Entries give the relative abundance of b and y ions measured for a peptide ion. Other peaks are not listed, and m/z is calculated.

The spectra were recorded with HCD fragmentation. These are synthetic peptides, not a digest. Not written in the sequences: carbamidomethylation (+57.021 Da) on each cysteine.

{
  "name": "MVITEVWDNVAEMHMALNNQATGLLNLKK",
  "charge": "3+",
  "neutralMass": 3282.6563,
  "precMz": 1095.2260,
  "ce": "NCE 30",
  "mass": [147.113, 231.116, 275.208, 344.200, 445.248, 502.335, 574.291, 615.419, 673.359, 859.438, 883.491, 886.572, 949.011, 957.609, 1013.532, 1049.051, 1098.585, 1155.606, 1187.577, 1213.120, 1306.160, 1355.694, 1420.215, 1497.875, 1527.281, 1765.974],
  "RelativeIntensity": [0.07, 0.84, 0.06, 0.25, 0.11, 0.13, 0.26, 0.07, 0.21, 0.06, 0.08, 0.08, 0.07, 0.09, 0.13, 0.29, 0.15, 0.34, 0.08, 0.44, 1.00, 0.58, 0.29, 0.08, 0.21, 0.06],
  "assignment": ["y1+", "b2+", "y2+", "b3+", "b4+", "y4+", "b5+", "y5+", "b6+", "b7+", "y16++", "y8+", "y17++", "y9+", "y18++", "y19++", "y20++", "y21++", "b10+", "y22++", "y23++", "y24++", "y25++", "y14+", "y27++", "y16+"]
}

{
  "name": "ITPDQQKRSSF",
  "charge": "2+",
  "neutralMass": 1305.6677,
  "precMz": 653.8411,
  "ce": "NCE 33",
  "mass": [215.139, 440.735, 496.251, 498.249, 546.775, 597.299, 624.346, 752.405, 880.464, 995.490, 1092.543],
  "RelativeIntensity": [0.07, 0.05, 0.04, 0.05, 1.00, 0.16, 0.04, 0.04, 0.09, 0.08, 0.28],
  "assignment": ["b2+", "y7++", "y4+", "y8++", "y9++", "y10++", "y5+", "y6+", "y7+", "y8+", "y9+"]
}

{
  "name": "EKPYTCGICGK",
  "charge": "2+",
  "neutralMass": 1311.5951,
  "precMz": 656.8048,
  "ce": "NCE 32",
  "mass": [147.113, 204.134, 258.145, 355.198, 364.165, 398.178, 477.249, 479.710, 518.261, 528.236, 534.270, 592.284, 619.309, 694.301, 779.339, 795.349, 949.445, 958.412, 1055.465, 1109.475, 1166.497],
  "RelativeIntensity": [0.03, 0.08, 0.03, 0.01, 0.23, 0.01, 0.03, 0.01, 0.02, 0.55, 0.13, 0.08, 0.01, 0.18, 0.01, 0.40, 0.01, 0.22, 1.00, 0.01, 0.01],
  "assignment": ["y1+", "y2+", "b2+", "b3+", "y3+", "y7++", "y4+", "y8++", "b4+", "y9++", "y5+", "y10++", "b5+", "y6+", "b6+", "y7+", "b8+", "y8+", "y9+", "b9+", "b10+"]
}

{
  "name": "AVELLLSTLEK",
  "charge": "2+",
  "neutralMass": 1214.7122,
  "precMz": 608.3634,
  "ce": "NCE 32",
  "mass": [147.113, 171.113, 276.155, 300.155, 389.239, 413.239, 490.287, 526.324, 577.319, 690.403, 803.487, 916.571, 1045.614],
  "RelativeIntensity": [0.29, 0.84, 0.16, 0.66, 0.11, 0.28, 0.23, 0.09, 0.73, 0.98, 1.00, 0.66, 0.61],
  "assignment": ["y1+", "b2+", "y2+", "b3+", "y3+", "b4+", "y4+", "b5+", "y5+", "y6+", "y7+", "y8+", "y9+"]
}

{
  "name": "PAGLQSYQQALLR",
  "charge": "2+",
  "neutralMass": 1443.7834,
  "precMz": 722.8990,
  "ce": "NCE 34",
  "mass": [169.097, 175.119, 226.119, 288.203, 339.203, 401.287, 467.261, 472.324, 600.383, 728.441, 845.415, 891.505, 978.537, 1106.595, 1219.679, 1276.701, 1347.738],
  "RelativeIntensity": [0.62, 0.58, 1.00, 0.12, 0.27, 0.10, 0.13, 0.12, 0.13, 0.22, 0.06, 0.26, 0.74, 0.59, 0.10, 0.46, 0.21],
  "assignment": ["b2+", "y1+", "b3+", "y2+", "b4+", "y3+", "b5+", "y4+", "y5+", "y6+", "b8+", "y7+", "y8+", "y9+", "y10+", "y11+", "y12+"]
}

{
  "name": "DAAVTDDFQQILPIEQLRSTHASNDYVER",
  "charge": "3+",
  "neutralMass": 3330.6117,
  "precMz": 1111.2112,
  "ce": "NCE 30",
  "mass": [175.119, 187.071, 258.108, 357.177, 458.225, 566.293, 688.278, 774.382, 835.347, 838.411, 882.395, 902.932, 953.432, 959.474, 963.405, 1008.001, 1064.543, 1090.491, 1091.464, 1121.085, 1121.571, 1185.114, 1249.143, 1278.571, 1322.677, 1380.191, 1437.704, 1488.228, 1537.763],
  "RelativeIntensity": [0.18, 0.42, 0.73, 0.15, 0.07, 0.34, 0.04, 0.04, 0.06, 0.12, 0.06, 0.06, 0.06, 0.04, 0.02, 1.00, 0.58, 0.06, 0.06, 0.31, 0.42, 0.26, 0.14, 0.04, 0.22, 0.12, 0.17, 0.30, 0.03],
  "assignment": ["y1+", "b2+", "b3+", "b4+", "b5+", "y4+", "b7+", "y13++", "b8+", "y14++", "y7+", "y15++", "y8+", "y16++", "b9+", "y17++", "y18++", "y9+", "b10+", "y19++", "b20++", "y20++", "y21++", "y11+", "y22++", "y23++", "y24++", "y25++", "y26++"]
}

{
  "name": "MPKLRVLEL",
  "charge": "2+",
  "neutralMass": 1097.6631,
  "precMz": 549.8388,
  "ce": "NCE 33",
  "mass": [132.102, 229.101, 261.145, 357.195, 363.228, 419.770, 435.792, 470.280, 484.319, 626.381, 629.398, 725.449, 742.482, 838.533, 870.577, 967.630],
  "RelativeIntensity": [0.20, 0.05, 0.02, 0.02, 0.04, 0.09, 0.24, 0.06, 1.00, 0.03, 0.12, 0.03, 0.46, 0.10, 0.56, 0.85],
  "assignment": ["y1+", "b2+", "y2+", "b3+", "b6++", "b7++", "y7++", "b4+", "y8++", "b5+", "y5+", "b6+", "y6+", "b7+", "y7+", "y8+"]
}

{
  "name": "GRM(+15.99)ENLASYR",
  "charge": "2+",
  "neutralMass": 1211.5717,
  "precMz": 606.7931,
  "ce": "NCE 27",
  "mass": [175.119, 214.130, 338.182, 425.214, 490.208, 496.251, 500.232, 609.336, 723.378, 788.372, 852.421, 875.404, 999.456, 1038.467],
  "RelativeIntensity": [1.00, 0.50, 0.33, 0.26, 0.21, 0.55, 0.29, 0.33, 0.51, 0.50, 0.55, 0.29, 0.56, 0.78],
  "assignment": ["y1+", "b2+", "y2+", "y3+", "b4+", "y4+", "y8++", "y5+", "y6+", "b7+", "y7+", "b8+", "y8+", "b9+"]
}